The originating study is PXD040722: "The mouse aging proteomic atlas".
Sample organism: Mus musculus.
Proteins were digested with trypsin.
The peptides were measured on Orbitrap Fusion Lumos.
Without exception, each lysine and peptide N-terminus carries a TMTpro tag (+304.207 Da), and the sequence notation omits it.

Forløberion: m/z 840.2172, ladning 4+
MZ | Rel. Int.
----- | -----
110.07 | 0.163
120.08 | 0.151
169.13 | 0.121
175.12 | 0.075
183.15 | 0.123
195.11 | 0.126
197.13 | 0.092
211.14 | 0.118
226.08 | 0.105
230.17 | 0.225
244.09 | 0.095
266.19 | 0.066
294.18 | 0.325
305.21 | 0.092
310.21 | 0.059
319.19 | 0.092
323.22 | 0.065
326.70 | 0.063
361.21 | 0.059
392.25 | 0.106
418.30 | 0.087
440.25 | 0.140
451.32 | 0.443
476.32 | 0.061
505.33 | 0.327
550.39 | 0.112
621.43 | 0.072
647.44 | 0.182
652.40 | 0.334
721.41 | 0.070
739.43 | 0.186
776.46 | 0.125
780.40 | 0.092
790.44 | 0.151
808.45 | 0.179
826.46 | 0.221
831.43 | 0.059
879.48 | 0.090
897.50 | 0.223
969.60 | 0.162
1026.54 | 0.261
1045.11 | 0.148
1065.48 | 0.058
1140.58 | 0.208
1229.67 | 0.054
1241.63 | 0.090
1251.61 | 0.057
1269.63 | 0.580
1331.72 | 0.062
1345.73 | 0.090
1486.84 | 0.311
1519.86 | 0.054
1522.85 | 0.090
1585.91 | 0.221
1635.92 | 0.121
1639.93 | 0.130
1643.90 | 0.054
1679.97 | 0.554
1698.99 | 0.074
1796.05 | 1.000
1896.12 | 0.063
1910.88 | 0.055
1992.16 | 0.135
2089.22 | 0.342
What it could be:
1. SLFSSAENEPPVPLVGNW[Trp->Kynurenin]RPPQPVK (0.85)
Modified residues: oxidation to kynurenine on W18
Formula: C141[13C]14H243N35[15N]4O43
Bonds covered: 18 of 24
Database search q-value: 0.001
Protein match: Carbonic anhydrase 3 (Ca3, P16015)
Protein's organism: Mus musculus
Stretches of unproven order: P11-V12, G16-R19, P20-Q22
Fragment assignments:
* 451.32 = y1 +K
* 550.39 = y2 +V
* 647.44 = y3 +P
* 969.60 = y6 +PPQ
* 1486.84 = y10
* 1585.91 = y11 +V
* 1698.99 = y12 +L
* 1796.05 = y13 +P
* 1992.16 = y15 +PV
* 2089.22 = y16 +P
* 1045.11 = y16^2
* 392.25 = b1 +S
* 505.33 = b2 +L
* 652.40 = b3 +F
* 739.43 = b4 +S
* 826.46 = b5 +S
* 897.50 = b6 +A
* 1026.54 = b7 +E
* 1140.58 = b8 +N
* 1269.63 = b9 +E
* 721.41 = b4-H2O
* 808.45 = b5-H2O
* 879.48 = b6-H2O
* 1251.61 = b9-H2O
* 1241.63 = a9
* 169.13 = internal PV-CO
* 183.15 = internal PL-CO
* 195.11 = internal PP
* 197.13 = internal PV
* 211.14 = internal PL
* 226.08 = internal EN-H2O
* 244.09 = internal EN
* 294.18 = internal PPV
* 310.21 = internal VPL
* 120.08 = immonium F
* 305.21 = intact tag